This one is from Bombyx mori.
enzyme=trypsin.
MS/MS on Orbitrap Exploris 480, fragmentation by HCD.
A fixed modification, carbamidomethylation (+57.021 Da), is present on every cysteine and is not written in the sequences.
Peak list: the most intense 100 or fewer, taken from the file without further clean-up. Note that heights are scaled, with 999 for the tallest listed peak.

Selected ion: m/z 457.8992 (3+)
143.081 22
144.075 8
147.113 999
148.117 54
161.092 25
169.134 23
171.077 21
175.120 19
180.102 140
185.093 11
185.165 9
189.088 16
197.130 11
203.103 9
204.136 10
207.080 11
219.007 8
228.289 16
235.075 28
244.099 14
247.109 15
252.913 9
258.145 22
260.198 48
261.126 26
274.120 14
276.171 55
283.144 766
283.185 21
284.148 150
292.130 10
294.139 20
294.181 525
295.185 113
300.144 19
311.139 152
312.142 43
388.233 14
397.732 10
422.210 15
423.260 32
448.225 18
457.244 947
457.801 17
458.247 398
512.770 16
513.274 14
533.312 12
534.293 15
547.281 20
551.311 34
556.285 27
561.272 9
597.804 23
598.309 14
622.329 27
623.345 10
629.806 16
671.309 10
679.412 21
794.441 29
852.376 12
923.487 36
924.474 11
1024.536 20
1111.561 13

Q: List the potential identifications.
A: IM(ox)STEDKQYLK - 0.99

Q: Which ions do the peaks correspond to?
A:
* 147.11 = y1
* 148.12 = y1 isotope
* 260.20 = y2
* 923.49 = y7
* 551.31 = y4
* 423.26 = y3
* 794.44 = y6
* 556.29 = y9++
* 261.13 = b2
* 597.80 = y10-CH4SO++
* 679.41 = y5
* 547.28 = y9-H2O++
* 1024.54 = y8
* 512.77 = y8++
* 629.81 = y10++
* 534.29 = y4-NH3
* 598.31 = y10-CH4SO++ isotope
* 513.27 = y8++ isotope
* 1111.56 = y9
* 533.31 = y4-H2O
* 197.13 = b2-CH4SO

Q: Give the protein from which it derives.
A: Low molecular mass lipoprotein PBMHP-6 (P09334), residues 161 to 171 (shared; other genes: 2).

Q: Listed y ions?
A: y1, y2, y3, y4, y5, y6, y7, y8, y9 and y10.

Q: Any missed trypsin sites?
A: After K7; 1 in total.